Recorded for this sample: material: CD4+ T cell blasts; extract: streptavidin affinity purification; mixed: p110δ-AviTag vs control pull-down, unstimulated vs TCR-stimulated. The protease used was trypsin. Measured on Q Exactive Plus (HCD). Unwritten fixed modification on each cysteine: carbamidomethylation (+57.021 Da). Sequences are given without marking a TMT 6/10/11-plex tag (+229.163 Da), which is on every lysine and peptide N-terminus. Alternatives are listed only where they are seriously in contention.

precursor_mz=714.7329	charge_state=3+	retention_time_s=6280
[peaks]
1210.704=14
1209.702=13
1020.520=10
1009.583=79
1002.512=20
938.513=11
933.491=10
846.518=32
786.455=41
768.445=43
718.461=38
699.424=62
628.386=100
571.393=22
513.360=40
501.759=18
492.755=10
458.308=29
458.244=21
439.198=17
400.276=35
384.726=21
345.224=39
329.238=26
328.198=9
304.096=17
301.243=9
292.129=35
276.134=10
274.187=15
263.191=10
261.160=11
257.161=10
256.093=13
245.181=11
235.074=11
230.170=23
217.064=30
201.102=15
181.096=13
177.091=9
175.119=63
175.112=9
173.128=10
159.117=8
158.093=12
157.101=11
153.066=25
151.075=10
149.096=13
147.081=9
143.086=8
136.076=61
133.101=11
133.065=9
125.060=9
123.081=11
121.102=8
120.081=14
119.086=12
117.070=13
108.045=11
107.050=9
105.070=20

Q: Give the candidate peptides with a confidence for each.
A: VAIDASM(+15.99)SIYQFLIAVR (99%)

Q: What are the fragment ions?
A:
* 175.119 = y1
* 274.187 = y2
* 345.224 = y3
* 458.308 = y4
* 571.393 = y5
* 718.461 = y6
* 846.518 = y7
* 1009.583 = y8
* 1209.702 = y10
* 329.238 = b1
* 400.276 = b2
* 513.360 = b3
* 628.386 = b4
* 699.424 = b5
* 786.455 = b6
* 933.491 = b7
* 1020.520 = b8
* 158.093 = y1-NH3
* 257.161 = y2-NH3
* 328.198 = y3-NH3
* 768.445 = b6-H2O
* 1002.512 = b8-H2O
* 301.243 = a1
* 217.064 = int(SM(+15.99)-H2O)
* 235.074 = int(SM(+15.99))
* 261.160 = int(FL)
* 276.134 = int(QF)
* 292.129 = int(YQ)
* 439.198 = int(YQF)
* 120.081 = imm. F
* 136.076 = imm. Y
* 230.170 = cleaved tag
* 1210.704 = y10 isotope

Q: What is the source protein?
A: Flap endonuclease 1 (Fen1, P39749), residues 31 to 47.

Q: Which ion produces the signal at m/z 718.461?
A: Ion y6 is the peak at m/z 718.461: the last 6 residues (FLIAVR), charge 1+.

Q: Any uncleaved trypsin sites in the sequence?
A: No missed cleavages.